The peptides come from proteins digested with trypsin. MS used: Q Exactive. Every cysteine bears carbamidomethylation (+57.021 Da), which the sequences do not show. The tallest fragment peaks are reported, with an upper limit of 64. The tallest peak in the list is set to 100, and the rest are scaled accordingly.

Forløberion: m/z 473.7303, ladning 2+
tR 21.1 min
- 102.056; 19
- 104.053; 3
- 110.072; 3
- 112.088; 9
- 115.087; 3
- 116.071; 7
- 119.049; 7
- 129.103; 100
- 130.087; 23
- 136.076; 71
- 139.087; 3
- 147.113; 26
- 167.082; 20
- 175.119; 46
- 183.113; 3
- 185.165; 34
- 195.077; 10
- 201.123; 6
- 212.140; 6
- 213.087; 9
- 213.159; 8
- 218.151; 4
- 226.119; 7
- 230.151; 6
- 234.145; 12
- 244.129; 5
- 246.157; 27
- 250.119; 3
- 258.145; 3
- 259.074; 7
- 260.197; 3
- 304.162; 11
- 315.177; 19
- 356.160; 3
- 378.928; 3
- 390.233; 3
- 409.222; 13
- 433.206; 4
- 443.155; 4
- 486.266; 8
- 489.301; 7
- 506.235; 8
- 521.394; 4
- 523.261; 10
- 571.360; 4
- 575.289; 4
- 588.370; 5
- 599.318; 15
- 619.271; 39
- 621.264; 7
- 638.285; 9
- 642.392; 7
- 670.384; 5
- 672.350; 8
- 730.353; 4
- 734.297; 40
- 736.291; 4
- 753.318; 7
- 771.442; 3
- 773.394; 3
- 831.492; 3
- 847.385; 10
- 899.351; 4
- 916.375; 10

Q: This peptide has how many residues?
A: Residue count: 8.

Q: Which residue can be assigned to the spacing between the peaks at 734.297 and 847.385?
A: With a residue mass of 113.084, leucine or isoleucine (L/I) matches the gap of 113.088.

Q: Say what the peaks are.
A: 175.119 -> y1 +R, 304.162 -> y2 +E, 433.206 -> y3 +E, 619.271 -> y5 +GE, 734.297 -> y6 +D, 847.385 -> y7 +L, 213.159 -> b2 +VL, 185.165 -> a2, 102.056 -> imm(E), 112.088 -> imm(R-NH3)

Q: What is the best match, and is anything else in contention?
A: VLDGEEER (99%)
Likely also present: EM[Oxidation]TKYDDNYAR (3+, m/z 474.54): 246.157 -> y2, 409.222 -> y3, 523.261 -> y4, 753.318 -> y6, 899.351 -> b7